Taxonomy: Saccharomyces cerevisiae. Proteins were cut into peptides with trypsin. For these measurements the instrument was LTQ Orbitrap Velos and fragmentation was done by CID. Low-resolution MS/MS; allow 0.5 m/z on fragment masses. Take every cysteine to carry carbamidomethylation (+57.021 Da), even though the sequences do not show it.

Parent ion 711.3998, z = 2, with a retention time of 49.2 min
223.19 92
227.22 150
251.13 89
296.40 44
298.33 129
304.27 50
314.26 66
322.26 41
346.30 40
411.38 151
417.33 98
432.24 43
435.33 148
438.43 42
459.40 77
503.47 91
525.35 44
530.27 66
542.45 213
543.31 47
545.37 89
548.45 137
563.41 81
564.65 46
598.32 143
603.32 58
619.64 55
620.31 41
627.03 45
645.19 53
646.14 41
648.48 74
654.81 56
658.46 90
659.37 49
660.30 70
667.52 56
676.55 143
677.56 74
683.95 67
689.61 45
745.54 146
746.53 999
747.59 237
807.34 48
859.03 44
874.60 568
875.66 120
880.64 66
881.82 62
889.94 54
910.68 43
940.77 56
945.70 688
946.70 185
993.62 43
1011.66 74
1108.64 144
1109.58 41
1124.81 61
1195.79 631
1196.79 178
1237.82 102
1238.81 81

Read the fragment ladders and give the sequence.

The precursor at m/z 711.3998 with charge 2+ has a neutral mass of 1420.785 Da.

y series, reading in from the C-terminus, initial value water plus a proton (19.018):
y 298.33: +279.31 = unidentified residues
y 411.38: +113.05 = L/I
y 542.45: +131.07 = M
y 689.61: +147.16 = F
y 746.53: +56.92 = G
y 874.60: +128.07 = K/Q
y 945.70: +71.10 = A
y 1108.64: +162.94 = Y
y 1195.79: +87.15 = S
Subtract the last y ion from the whole peptide (MH+): 226.00 = a gap consistent with E + P, or L/I + L/I

b ladder (N-terminus first), start = proton (1.007):
b2 227.22: +226.21 = a gap consistent with E + P, or L/I + L/I
b3 314.26: +87.04 = S
b5 548.45: +234.19 = a gap consistent with A + Y, or F + S, or H + P, or M(+15.99) + S
b6 676.55: +128.10 = K/Q
b8 880.64: +204.09 = a gap consistent with F + G, or G + M(+15.99)
b9 1011.66: +131.02 = M
b10 1124.81: +113.15 = L/I
b11 1237.82: +113.01 = L/I
From the final b ion to the whole peptide (MH+ minus water): 165.96 = unidentified residues

The steps fix [gap 226.21]SYA(K/Q)GFMLL[gap 165.96], where a mass stands for residues that they leave open. Leu and Ile weigh the same, so both are written L.

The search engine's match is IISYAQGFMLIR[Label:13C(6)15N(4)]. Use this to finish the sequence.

226.21 Da is II, whose residues add up to 226.168.
165.96 Da is R[Label:13C(6)15N(4)], whose residues add up to 166.109.
The peptide's calculated mass is 1420.778 Da.

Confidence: 0.99
Assigned peaks: 746.53 -> y6; 945.70 -> y8; 1195.79 -> y10; 874.60 -> y7; 747.59 -> y6 isotope; 542.45 -> y4; 946.70 -> y8 isotope; 1196.79 -> y10 isotope; 411.38 -> y3; 227.22 -> b2; 1108.64 -> y9; 598.32 -> y10++; 676.55 -> b6; 548.45 -> b5; 298.33 -> y2; 875.66 -> y7 isotope; 1237.82 -> b11; 658.46 -> b6-H2O; 1238.81 -> b11 isotope; 459.40 -> b4-H2O; 648.48 -> a6; 677.56 -> b6 isotope; 1011.66 -> b9; 314.26 -> b3; 880.64 -> b8; 1124.81 -> b10; 543.31 -> y4 isotope; 689.61 -> y5; 525.35 -> y4-NH3; 296.40 -> b3-H2O; 993.62 -> b9-H2O; 1109.58 -> y9 isotope